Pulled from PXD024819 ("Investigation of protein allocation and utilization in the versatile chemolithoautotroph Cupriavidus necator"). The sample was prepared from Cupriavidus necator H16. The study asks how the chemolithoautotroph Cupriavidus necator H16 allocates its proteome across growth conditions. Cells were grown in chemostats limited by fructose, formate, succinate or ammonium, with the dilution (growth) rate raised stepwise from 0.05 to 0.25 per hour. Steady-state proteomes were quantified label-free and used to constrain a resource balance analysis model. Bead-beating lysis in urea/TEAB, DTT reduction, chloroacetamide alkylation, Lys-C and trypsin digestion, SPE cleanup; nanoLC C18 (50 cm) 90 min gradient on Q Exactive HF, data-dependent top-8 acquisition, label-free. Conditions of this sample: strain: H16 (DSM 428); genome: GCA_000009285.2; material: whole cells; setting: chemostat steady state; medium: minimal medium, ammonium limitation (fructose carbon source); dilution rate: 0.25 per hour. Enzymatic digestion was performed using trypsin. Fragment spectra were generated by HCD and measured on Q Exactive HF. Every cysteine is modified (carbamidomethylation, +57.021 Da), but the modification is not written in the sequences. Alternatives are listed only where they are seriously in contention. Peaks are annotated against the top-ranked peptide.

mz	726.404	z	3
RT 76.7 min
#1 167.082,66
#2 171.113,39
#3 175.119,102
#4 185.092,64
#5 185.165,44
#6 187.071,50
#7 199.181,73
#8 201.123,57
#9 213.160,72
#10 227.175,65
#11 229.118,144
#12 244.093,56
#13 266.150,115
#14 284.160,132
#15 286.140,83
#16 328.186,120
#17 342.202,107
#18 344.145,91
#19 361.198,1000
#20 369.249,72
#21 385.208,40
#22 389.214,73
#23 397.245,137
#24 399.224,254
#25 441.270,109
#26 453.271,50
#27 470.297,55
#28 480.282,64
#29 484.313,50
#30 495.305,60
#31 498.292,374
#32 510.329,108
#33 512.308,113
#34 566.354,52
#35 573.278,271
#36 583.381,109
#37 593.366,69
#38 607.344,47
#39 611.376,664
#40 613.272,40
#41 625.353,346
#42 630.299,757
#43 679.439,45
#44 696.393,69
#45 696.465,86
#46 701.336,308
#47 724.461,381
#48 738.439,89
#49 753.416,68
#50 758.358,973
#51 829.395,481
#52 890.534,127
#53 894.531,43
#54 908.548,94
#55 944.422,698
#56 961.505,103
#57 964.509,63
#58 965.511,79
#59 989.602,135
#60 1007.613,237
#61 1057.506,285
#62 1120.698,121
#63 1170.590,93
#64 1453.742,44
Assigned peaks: 175.119 is y_1 | 361.198 is y_2 | 573.278 is y_4 | 630.299 is y_5 | 701.336 is y_6 | 758.358 is y_7 | 829.395 is y_8 | 944.422 is y_9 | 1057.506 is y_10 | 1170.590 is y_11 | 1453.742 is y_14 | 171.113 is b_2 | 399.224 is b_4 | 512.308 is b_5 | 611.376 is b_6 | 724.461 is b_7 | 908.548 is b_9 | 1007.613 is b_10 | 1120.698 is b_11 | 613.272 is y_5-NH3 | 593.366 is b_6-H2O | 890.534 is b_9-H2O | 989.602 is b_10-H2O | 484.313 is a_5 | 583.381 is a_6 | 696.465 is a_7 | 167.082 is int(PS-H2O) | 185.092 is int(PS) | 185.165 is int(LV-CO) | 187.071 is int(DA) | 199.181 is int(LL-CO) | 201.123 is int(ID-CO) | 213.160 is int(LV) | 227.175 is int(LL) | 229.118 is int(ID) | 244.093 is int(DAG) | 266.150 is int(PSV-H2O) | 284.160 is int(PSV) | 286.140 is int(GID) | 328.186 is int(DLV) | 342.202 is int(IDL) | 397.245 is int(VIPS) | 441.270 is int(IDLV) | 510.329 is int(PSVLL) | 625.353 is int(PSVLLD)
Proposed peptide: IGIDLVIPSVLLDAGAGPDWR (99%)
Modifications: none
Intensity explained: 86%
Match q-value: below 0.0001
Protein: DUF1688 family protein (H16_B1596, Q0K0U3)
Protein positions: 134-154
Species: Cupriavidus necator
Measured neutral mass: 2176.190 Da